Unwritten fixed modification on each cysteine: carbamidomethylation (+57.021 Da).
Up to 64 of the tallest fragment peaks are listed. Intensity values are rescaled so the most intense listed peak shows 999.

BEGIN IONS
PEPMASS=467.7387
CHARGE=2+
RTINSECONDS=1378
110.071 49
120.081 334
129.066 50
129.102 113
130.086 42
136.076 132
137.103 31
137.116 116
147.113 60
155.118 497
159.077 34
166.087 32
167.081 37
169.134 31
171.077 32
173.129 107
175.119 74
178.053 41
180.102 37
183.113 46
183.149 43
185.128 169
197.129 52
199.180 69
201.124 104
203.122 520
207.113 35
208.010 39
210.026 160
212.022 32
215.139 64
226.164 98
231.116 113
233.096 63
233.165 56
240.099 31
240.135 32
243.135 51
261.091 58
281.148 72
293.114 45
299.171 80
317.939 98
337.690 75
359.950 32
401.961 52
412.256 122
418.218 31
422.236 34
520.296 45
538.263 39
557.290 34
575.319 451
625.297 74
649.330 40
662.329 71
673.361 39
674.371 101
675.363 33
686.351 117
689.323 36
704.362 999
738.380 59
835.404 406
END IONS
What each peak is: y1 +R(+10) = 185.128; y2 +N = 299.171; y3 +I = 412.256; y4 +Y = 575.319; y5 +E = 704.362; y6 +M = 835.404; b2 +VM = 231.116; y5-H2O = 686.351; a2 = 203.122; int. ME-CO = 233.096; int. ME = 261.091; int. EY = 293.114; immonium Y = 136.076
Potential peptides:
1) VMEYINR(+10), 99%
Modified residues: a heavy SILAC label on R7
Chemical formula: C34[13C]6H65N7[15N]4O12S
Theoretical neutral mass: 933.4618 Da
Backbone bonds with an ion: 6 of 6
Protein match: Clathrin heavy chain 1 (CLTC, Q00610)
Organism: Homo sapiens
Measured neutral mass: 933.463 Da
Residues whose order the peaks leave open: none

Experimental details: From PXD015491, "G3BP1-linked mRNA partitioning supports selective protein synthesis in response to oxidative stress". Derived from Homo sapiens. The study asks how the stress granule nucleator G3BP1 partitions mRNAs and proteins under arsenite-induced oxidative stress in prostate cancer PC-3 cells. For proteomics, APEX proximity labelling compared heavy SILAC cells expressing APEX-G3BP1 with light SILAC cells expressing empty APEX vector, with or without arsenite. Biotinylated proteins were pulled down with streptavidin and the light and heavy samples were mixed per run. Experimental condition: strain: PC-3; material: cells; extract: streptavidin pull-down of APEX-biotinylated proteins; silac mix: light empty-vector APEX control and heavy APEX-G3BP1. Digestion enzyme: trypsin. Setup: Orbitrap Fusion Lumos, HCD.